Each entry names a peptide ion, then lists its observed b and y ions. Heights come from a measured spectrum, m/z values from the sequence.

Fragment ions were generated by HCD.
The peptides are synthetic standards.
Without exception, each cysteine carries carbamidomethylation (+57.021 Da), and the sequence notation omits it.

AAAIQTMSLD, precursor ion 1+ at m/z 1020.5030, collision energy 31
143.081	12	b2
214.119	100	b3
247.129	5	y2
327.203	60	b4
334.161	6	y3
455.261	17	b5
556.309	30	b6
566.249	8	y5
687.349	7	b7
694.308	7	y6
774.381	9	b8

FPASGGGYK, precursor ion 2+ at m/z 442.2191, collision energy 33
147.113	20	y1
245.128	11	b2
310.176	9	y2
316.166	2	b3
367.198	8	y3
368.685	71	y8^2
424.219	7	y4
481.241	17	y5
568.273	68	y6
639.310	100	y7
736.362	38	y8

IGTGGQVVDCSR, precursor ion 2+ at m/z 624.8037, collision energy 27
171.113	16	b2
175.119	4	y1
262.151	7	y2
272.160	12	b3
329.182	4	b4
386.203	3	b5
422.182	25	y3
432.206	4	y7^2
460.716	3	y8^2
489.227	5	y9^2
514.262	8	b6
537.209	59	y4
539.751	36	y10^2
568.262	30	y11^2
613.330	13	b7
636.277	100	y5
712.399	7	b8
735.345	70	y6
827.426	5	b9
863.404	19	y7
920.425	29	y8
977.447	43	y9
987.456	1	b10
1074.488	1	b11
1078.495	12	y10
1135.516	25	y11

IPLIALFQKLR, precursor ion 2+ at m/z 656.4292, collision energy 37
175.119	14	y1
211.144	92	b2
288.203	5	y2
324.228	44	b3
346.216	1	y5^2
402.758	5	y6^2
416.298	5	y3
437.312	5	b4
438.277	7	y7^2
494.819	11	y8^2
508.349	6	b5
544.357	11	y4
551.361	4	y9^2
599.887	23	y10^2
691.425	40	y5
804.509	39	y6
875.546	100	y7
988.630	71	y8
1101.714	42	y9
1198.767	17	y10

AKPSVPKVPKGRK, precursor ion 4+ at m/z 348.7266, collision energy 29
200.139	9	b2
293.195	39	y5^2
303.871	29	y8^3
342.729	11	y6^2
360.235	13	y3
384.224	9	b4
398.256	95	y11^3
406.777	9	y7^2
440.954	3	y12^3
455.303	100	y8^2
483.293	2	b5
488.330	7	y4
504.837	11	y9^2
548.353	29	y10^2
585.383	73	y5
596.880	3	y11^2
684.452	15	y6
812.547	3	y7
909.599	3	y8

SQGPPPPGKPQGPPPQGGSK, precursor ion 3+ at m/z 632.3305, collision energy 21
216.098	40	b2
273.119	11	b3
370.172	2	b4
467.225	2	b5
525.272	6	y11^2
666.357	4	y14^2
714.883	19	y15^2
763.410	51	y16^2
811.936	23	y17^2
840.447	100	y18^2

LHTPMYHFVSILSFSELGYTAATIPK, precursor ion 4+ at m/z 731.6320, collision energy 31
147.113	28	y1
244.166	90	y2
251.150	60	b2
352.198	42	b3
357.250	14	y3
440.710	5	b7^2
458.297	11	y4
509.599	5	b13^3
514.245	9	b8^2
529.334	28	y5
563.779	18	b9^2
600.372	36	y6
607.295	32	b10^2
663.837	41	b11^2
687.349	5	b18^3
701.419	40	y7
720.379	51	b12^2
763.895	41	b13^2
837.429	12	b14^2
864.483	34	y8
880.413	6	b7
880.945	15	b15^2
921.504	100	y9
937.479	15	y25^3
945.466	20	b16^2
1030.519	10	b18^2
1034.588	18	y10
1126.550	11	b9
1439.750	7	b12

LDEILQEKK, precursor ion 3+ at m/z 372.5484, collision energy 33
147.113	63	y1
229.118	30	b2
275.208	62	y2
323.200	9	y5^2
358.161	40	b3
379.742	7	y6^2
404.250	28	y3
471.245	4	b4
501.777	5	y8^2
532.309	44	y4
645.393	100	y5
758.477	34	y6

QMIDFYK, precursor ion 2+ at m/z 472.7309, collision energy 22
147.113	18	y1
260.106	8	b2
310.176	25	y2
343.181	34	y5^2
373.190	2	b3
408.702	3	y6^2
457.245	39	y3
572.271	100	y4
685.356	69	y5
798.349	2	b6
816.396	9	y6